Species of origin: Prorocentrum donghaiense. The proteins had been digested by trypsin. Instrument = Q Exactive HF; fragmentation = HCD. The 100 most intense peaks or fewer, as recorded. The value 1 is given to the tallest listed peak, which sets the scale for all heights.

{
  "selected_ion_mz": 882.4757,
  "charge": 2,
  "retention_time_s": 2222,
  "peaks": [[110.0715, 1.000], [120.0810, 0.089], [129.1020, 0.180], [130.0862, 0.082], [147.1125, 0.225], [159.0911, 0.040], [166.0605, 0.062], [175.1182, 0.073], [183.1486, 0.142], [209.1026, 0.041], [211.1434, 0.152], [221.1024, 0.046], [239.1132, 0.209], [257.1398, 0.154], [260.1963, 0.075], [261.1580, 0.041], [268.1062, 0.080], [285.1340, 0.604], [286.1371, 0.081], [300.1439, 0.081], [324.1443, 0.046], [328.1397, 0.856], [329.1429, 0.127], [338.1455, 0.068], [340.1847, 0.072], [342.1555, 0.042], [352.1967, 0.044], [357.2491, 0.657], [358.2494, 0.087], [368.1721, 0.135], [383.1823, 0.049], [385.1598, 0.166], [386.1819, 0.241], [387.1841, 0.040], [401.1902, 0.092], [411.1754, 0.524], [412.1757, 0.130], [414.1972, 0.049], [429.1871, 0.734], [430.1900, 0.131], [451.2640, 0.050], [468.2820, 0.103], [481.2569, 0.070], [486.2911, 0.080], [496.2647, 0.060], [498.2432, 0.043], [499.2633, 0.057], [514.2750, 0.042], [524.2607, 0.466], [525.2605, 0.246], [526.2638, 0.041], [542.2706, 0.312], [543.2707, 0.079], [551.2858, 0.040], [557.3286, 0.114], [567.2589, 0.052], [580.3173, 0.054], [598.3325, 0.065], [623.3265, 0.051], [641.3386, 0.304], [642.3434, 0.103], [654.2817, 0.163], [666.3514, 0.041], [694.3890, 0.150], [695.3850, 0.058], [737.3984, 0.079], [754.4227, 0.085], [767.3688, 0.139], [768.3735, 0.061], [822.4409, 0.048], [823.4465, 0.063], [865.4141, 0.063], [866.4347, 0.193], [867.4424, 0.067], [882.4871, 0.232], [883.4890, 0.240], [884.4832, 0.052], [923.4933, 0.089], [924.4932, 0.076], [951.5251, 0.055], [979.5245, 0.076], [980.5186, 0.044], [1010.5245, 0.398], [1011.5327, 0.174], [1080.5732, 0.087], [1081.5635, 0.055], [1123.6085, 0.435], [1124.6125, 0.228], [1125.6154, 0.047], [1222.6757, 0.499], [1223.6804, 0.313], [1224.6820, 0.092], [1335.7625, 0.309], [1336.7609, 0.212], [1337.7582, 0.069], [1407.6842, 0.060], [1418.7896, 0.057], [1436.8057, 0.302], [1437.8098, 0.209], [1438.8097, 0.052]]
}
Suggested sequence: [+43.0058]-FHTIVISTQHAEPLK
P(correct): 0.85
Other possibilities: -
Modified residues: carbamylation on the N-terminus; Calculated monoisotopic mass: 1762.9366 Da; Share of listed intensity explained: 74%; Order not fixed by the main ion series: F1-H2
Fragment assignments: [(110.0715, "imm. H"), (120.0810, "imm. F"), (129.1020, "y1-H2O"), (130.0862, "y1-NH3"), (147.1125, "y1"), (183.1486, "int(PL-CO)"), (209.1026, "int(HA)"), (211.1434, "int(PL)"), (221.1024, "int(HT-H2O)"), (239.1132, "int(HT)"), (260.1963, "y2"), (300.1439, "a2"), (328.1397, "b2"), (329.1429, "b2 M+1"), (338.1455, "int(HAE)"), (340.1847, "int(EPL)"), (352.1967, "int(HTI)"), (357.2491, "y3"), (358.2494, "y3 M+1"), (401.1902, "a3"), (411.1754, "b3-H2O"), (412.1757, "b3-H2O M+1"), (429.1871, "b3"), (430.1900, "b3 M+1"), (451.2640, "int(HTIV)"), (468.2820, "y4-H2O"), (486.2911, "y4"), (514.2750, "a4"), (524.2607, "b4-H2O"), (525.2605, "b4-H2O M+1"), (526.2638, "b4-H2O M+2"), (542.2706, "b4"), (543.2707, "b4 M+1"), (557.3286, "y5"), (623.3265, "b5-H2O"), (641.3386, "b5"), (642.3434, "b5 M+1"), (694.3890, "y6"), (754.4227, "b6"), (822.4409, "y7"), (823.4465, "b7-H2O"), (923.4933, "y8"), (924.4932, "y8 M+1"), (1010.5245, "y9"), (1011.5327, "y9 M+1"), (1123.6085, "y10"), (1124.6125, "y10 M+1"), (1125.6154, "y10 M+2"), (1222.6757, "y11"), (1223.6804, "y11 M+1"), (1224.6820, "y11 M+2"), (1335.7625, "y12"), (1336.7609, "y12 M+1"), (1337.7582, "y12 M+2"), (1418.7896, "y13-H2O"), (1436.8057, "y13"), (1437.8098, "y13 M+1"), (1438.8097, "y13 M+2")]